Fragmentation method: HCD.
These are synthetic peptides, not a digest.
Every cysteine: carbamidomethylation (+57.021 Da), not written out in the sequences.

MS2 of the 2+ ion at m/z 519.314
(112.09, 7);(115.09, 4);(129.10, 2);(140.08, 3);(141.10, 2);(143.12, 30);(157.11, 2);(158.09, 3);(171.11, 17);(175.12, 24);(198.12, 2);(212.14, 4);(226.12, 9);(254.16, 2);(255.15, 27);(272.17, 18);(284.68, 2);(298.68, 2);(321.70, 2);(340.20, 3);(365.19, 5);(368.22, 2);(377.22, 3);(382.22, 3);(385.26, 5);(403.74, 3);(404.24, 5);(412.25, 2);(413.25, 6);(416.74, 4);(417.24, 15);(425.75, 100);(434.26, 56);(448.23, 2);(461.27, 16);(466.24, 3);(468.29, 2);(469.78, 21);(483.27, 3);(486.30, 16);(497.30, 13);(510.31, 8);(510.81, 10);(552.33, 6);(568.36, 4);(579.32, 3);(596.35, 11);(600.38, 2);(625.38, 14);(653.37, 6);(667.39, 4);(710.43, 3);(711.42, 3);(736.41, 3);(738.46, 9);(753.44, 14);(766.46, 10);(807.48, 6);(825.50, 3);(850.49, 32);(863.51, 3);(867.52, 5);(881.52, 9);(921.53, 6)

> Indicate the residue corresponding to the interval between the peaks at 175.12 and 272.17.
The difference is 97.05, which corresponds to proline (P), residue mass 97.05.

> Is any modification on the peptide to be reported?
No, there is none to report.

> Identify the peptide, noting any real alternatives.
VAPQRTIPR, probability 99%

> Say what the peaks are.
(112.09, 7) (immonium R-NH3);(115.09, 4) (?);(129.10, 2) (?);(140.08, 3) (?);(141.10, 2) (?);(143.12, 30) (a_2);(157.11, 2) (y_1-H2O);(158.09, 3) (y_1-NH3);(171.11, 17) (b_2);(175.12, 24) (y_1);(198.12, 2) (internal PQ-CO);(212.14, 4) (?);(226.12, 9) (internal PQ);(254.16, 2) (y_2-H2O);(255.15, 27) (y_2-NH3);(272.17, 18) (y_2);(284.68, 2) (?);(298.68, 2) (?);(321.70, 2) (y_5++);(340.20, 3) (?);(365.19, 5) (?);(368.22, 2) (?);(377.22, 3) (y_6-NH3++);(382.22, 3) (internal PQR);(385.26, 5) (y_3);(403.74, 3) (?);(404.24, 5) (?);(412.25, 2) (?);(413.25, 6) (?);(416.74, 4) (?);(417.24, 15) (?);(425.75, 100) (y_7-NH3++);(434.26, 56) (y_7++);(448.23, 2) (?);(461.27, 16) (y_8-NH3++);(466.24, 3) (?);(468.29, 2) (y_4-H2O);(469.78, 21) (y_8++);(483.27, 3) (internal PQRT);(486.30, 16) (y_4);(497.30, 13) (?);(510.31, 8) (precursor-H2O++);(510.81, 10) (precursor-NH3++);(552.33, 6) (b_5);(568.36, 4) (?);(579.32, 3) (?);(596.35, 11) (internal PQRTI);(600.38, 2) (?);(625.38, 14) (y_5-NH3);(653.37, 6) (b_6);(667.39, 4) (?);(710.43, 3) (?);(711.42, 3) (?);(736.41, 3) (?);(738.46, 9) (a_7);(753.44, 14) (y_6-NH3);(766.46, 10) (b_7);(807.48, 6) (?);(825.50, 3) (?);(850.49, 32) (y_7-NH3);(863.51, 3) (b_8);(867.52, 5) (y_7);(881.52, 9) (?);(921.53, 6) (y_8-NH3)